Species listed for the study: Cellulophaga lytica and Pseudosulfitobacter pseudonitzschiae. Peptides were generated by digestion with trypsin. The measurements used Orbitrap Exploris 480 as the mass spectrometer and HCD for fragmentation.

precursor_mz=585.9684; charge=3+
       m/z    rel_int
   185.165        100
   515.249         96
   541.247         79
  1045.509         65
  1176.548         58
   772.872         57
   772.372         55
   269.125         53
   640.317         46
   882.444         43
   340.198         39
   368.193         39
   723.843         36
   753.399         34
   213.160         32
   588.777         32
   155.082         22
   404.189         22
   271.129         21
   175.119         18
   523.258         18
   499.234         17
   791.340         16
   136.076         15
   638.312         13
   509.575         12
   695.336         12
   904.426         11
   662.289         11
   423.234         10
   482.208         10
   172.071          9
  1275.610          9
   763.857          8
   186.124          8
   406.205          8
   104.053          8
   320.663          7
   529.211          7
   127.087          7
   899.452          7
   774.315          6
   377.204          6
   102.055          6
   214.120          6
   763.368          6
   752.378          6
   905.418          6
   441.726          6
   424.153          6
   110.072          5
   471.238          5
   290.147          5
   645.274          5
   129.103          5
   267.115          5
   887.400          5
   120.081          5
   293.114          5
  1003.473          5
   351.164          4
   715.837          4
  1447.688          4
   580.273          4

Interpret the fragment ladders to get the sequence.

Taking the precursor at m/z 585.9684 with its charge of 3+, we get a neutral mass of 1754.883 Da.

y ladder, starting at 19.018 for water plus a proton, read from the C-terminus:
y1 175.119: +156.101 = R
y2 290.147: +115.028 = D
y3 404.189: +114.042 = N
y4 541.247: +137.058 = H
y5 640.317: +99.070 = V
y6 753.399: +113.082 = L/I
y7 882.444: +129.045 = E
y8 1045.509: +163.065 = Y
y9 1176.548: +131.039 = M
y10 1275.610: +99.062 = V
What remains between the final y ion and the whole peptide (MH+)? 480.28 = residues not identified by this step

Combined: [480.28 Da]VMYELVHNDR. These steps give only the mass of each gap. L = Leu or Ile.

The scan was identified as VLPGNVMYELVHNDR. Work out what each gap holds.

VLPGN accounts for the 480.28 gap (calc. 480.270).
Calculated mass 1754.877 Da; observed 1754.883 Da.

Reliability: 0.99
Peaks accounted for: E immonium at 102.055, M immonium at 104.053, H immonium at 110.072, internal-PG-CO at 127.087, Y immonium at 136.076, internal-PG at 155.082, internal-GN at 172.071, y(1) at 175.119, a(2) at 185.165, internal-NV-CO at 186.124, b(2) at 213.160, internal-NV at 214.120, internal-PGN at 269.125, y(4)++ at 271.129, y(2) at 290.147, internal-YE at 293.114, y(5)++ at 320.663, internal-PGNV at 368.193, y(6)++ at 377.204, y(3) at 404.189, internal-MYE at 424.153, y(7)++ at 441.726, internal-PGNVM at 499.234, y(13)+++ at 515.249, y(8)++ at 523.258, y(4) at 541.247, y(9)++ at 588.777, y(10)++ at 638.312, y(5) at 640.317, y(11)++ at 695.336, y(12)++ at 723.843, y(6) at 753.399, y(13)-H2O++ at 763.368, y(13)-NH3++ at 763.857, y(13)++ at 772.372, y(13)++ M+1 at 772.872, y(7) at 882.444, y(8) at 1045.509, y(9) at 1176.548, y(10) at 1275.610